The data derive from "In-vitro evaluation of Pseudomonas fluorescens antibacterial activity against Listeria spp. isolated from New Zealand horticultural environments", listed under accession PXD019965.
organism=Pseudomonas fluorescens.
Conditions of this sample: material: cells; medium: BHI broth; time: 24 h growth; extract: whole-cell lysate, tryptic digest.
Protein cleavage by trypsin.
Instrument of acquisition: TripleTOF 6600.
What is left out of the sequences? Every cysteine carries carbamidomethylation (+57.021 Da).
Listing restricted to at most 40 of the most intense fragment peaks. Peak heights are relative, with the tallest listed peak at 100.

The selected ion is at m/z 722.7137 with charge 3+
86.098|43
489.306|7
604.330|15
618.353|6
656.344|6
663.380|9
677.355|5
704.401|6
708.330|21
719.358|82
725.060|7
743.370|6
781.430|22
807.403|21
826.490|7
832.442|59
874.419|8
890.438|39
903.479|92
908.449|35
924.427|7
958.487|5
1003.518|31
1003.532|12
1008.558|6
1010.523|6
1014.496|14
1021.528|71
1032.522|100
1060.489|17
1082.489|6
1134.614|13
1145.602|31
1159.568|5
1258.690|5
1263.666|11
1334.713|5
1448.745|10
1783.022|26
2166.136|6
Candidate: LHEQAEVTLIEALDDTGLAK
Estimated confidence: 99%
Elemental formula: C94H156N24O34
Error: -1.1 ppm
Backbone bonds with an ion: 12 of 19
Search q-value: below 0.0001
Protein match: D-glycerate dehydrogenase (U0037_13580, A0ACD4Y0J2)
Location: 19-38
Precursor neutral mass: 2165.119 Da
Order taken from the database: L1-H2, E3-E6, T16-A19
Marked peaks: 1032.52 [y10]; 903.48 [y9]; 719.36 [y7]; 1021.53 [b9]; 832.44 [y8]; 86.10 [imm(L/I)]; 890.44 [b8-H2O]; 908.45 [b8]; 1003.52 [b9-H2O]; 1145.60 [y11]; 708.33 [b6]; 807.40 [b7]; 604.33 [y6]; 1134.61 [b10]; 1263.67 [b11]; 489.31 [y5]; 2166.14 [parent]; 1010.52 [b19++]; 958.49 [y18++]; 1258.69 [y12]; 1334.71 [b12]